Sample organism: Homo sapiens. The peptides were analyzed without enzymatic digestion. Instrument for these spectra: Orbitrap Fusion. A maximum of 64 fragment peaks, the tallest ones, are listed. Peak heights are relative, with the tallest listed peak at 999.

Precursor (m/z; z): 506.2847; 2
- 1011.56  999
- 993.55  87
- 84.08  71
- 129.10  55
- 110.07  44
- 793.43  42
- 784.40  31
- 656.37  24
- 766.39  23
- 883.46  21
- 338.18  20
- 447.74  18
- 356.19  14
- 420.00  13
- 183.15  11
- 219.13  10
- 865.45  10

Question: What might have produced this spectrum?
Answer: {"KVNSQVHTV": 0.99}

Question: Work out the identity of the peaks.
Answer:
mz,ion
84.08,imm K-NH3
110.07,imm H
219.13,y2
338.18,y3-H2O
356.19,y3
447.74,b8 2+
656.37,b6
766.39,y7-H2O
784.40,y7
793.43,b7
865.45,y8-H2O
883.46,y8
1011.56,parent

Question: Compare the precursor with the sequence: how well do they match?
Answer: Referenced to the computed m/z of 506.2827, the error is +3.9 ppm.